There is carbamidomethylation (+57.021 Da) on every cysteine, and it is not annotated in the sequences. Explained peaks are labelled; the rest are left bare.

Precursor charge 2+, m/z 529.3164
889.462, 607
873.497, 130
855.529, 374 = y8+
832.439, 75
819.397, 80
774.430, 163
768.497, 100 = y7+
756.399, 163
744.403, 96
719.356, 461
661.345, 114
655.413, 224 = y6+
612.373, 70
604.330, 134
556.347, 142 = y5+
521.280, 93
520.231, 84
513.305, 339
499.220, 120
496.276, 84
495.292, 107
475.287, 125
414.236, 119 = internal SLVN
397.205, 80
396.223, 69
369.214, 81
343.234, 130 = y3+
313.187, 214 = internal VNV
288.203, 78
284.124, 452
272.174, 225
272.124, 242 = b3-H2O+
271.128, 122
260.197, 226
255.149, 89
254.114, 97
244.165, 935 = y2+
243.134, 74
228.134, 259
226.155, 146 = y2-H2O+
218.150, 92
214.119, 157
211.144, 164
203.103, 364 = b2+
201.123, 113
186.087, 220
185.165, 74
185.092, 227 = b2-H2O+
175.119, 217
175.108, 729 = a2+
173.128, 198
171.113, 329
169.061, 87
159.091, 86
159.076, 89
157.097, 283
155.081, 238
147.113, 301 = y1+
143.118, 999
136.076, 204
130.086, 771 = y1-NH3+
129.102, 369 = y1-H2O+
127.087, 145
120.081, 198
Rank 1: TTSLVNVVPK (99%)
Formula: C47H84N12O15 | Monoisotopic mass: 1056.6179 Da | Intensity explained: 38% | Cleavages seen: 7 of 9 | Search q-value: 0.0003 | Protein match: Cyclin-dependent kinase 5 (CDK5, Q00535) | Precursor neutral mass: 1056.618 Da | Order not shown by the fragments: N6-V7

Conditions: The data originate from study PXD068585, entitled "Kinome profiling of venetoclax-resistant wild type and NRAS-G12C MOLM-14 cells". The specimen is from Homo sapiens. Sample details: strain: MOLM-14; material: cells; genotype: NRAS G12C; extract: multiplexed kinase inhibitor bead enrichment. Proteins were subjected to digestion with trypsin. The peptide ions were fragmented by HCD; the mass spectrometer was Q Exactive HF.